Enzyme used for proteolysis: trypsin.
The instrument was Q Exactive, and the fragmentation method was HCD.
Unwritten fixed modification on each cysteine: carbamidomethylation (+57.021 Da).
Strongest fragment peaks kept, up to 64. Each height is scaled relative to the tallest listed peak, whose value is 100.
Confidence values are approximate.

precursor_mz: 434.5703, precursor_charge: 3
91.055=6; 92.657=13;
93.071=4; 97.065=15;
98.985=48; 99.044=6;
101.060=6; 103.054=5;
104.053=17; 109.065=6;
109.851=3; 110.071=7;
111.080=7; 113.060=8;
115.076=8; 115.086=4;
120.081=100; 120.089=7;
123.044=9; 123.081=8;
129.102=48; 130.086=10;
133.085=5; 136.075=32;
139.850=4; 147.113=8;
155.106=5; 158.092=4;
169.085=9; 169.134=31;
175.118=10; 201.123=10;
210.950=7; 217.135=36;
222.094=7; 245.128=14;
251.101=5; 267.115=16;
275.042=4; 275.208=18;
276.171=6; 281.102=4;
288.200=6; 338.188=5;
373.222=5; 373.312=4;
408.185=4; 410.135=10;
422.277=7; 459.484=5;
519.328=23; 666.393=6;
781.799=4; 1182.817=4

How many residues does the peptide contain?
Its length is 10 residues.

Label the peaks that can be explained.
{"imm M": 104.053, "imm F": 120.081, "y1-H2O": 129.102, "y1-NH3": 130.086, "imm Y": 136.075, "y1": 147.113, "a2": 217.135, "b2": 245.128, "y2": 275.208, "int FK": 276.171, "int PFK": 373.222, "int MYD": 410.135, "y3": 422.277, "y4": 519.328, "y5": 666.393}

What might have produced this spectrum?
IMYDIFPFKK (confidence 99%)

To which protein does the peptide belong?
Integrator complex subunit 13 (INTS13, Q9NVM9), residues 65 to 74.

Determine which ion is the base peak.
At m/z 120.081: imm F, corresponding to the immonium ion of phenylalanine.